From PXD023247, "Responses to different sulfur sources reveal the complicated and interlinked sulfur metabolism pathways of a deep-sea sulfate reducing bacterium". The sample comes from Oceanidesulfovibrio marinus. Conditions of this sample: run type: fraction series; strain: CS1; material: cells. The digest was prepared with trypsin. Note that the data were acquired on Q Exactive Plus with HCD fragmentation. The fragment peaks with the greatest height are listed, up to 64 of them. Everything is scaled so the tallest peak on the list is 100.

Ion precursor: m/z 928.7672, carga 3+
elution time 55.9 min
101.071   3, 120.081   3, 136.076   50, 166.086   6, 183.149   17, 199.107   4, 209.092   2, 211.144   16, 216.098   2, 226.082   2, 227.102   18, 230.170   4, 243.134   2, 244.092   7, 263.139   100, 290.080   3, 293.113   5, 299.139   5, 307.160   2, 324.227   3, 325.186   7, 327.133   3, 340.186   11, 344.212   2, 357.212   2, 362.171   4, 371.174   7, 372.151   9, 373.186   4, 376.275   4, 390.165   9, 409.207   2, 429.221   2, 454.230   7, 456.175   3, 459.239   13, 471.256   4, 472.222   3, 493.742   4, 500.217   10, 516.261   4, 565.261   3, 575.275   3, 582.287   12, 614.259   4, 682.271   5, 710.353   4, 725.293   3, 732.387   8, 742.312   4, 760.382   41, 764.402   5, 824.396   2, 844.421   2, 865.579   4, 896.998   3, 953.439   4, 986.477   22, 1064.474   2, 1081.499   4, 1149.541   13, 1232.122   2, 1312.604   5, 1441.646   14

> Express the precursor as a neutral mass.
(m/z − 1.00728) × 3 = 2783.280 Da.

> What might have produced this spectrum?
[TMT6plex]-NDGPFPEYYEPLEC[Carbamidomethyl]PINEQPF
Confidence: very high, 99%
Also possible: none close

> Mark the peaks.
101.071 immonium Q, 120.081 immonium F, 136.076 immonium Y, 166.086 y1, 183.149 internal-PL-CO, 199.107 internal-PE-CO, 209.092 internal-PE-H2O, 211.144 internal-PL, 216.098 internal-NE-CO, 226.082 internal-NE-H2O, 227.102 internal-PE, 230.170 intact tag, 243.134 internal-LE, 244.092 internal-NE, 263.139 y2, 290.080 internal-EC[Carbamidomethyl], 293.113 internal-EY, 299.139 internal-YY-CO, 325.186 internal-PIN, 327.133 internal-YY, 340.186 internal-EPL, 344.212 b1, 371.174 internal-C[Carbamidomethyl]PI, 372.151 internal-NEQ, 373.186 y3-H2O, 390.165 internal-PEY, 454.230 internal-PINE, 456.175 internal-EYY, 459.239 b2, 500.217 internal-PLEC[Carbamidomethyl], 516.261 b3, 582.287 internal-PINEQ, 682.271 internal-PEYYE, 710.353 internal-PLEC[Carbamidomethyl]PI, 732.387 a5, 760.382 b5, 844.421 y7, 986.477 b7, 1149.541 b8, 1312.604 b9, 1441.646 b10

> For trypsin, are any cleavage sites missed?
No site was missed.

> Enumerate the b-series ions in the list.
b1, b2, b3, b5, b7, b8, b9 and b10.

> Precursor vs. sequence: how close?
The error is +6.1 ppm, given a calculated m/z of 928.7615.

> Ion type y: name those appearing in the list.
y1, y2 and y7.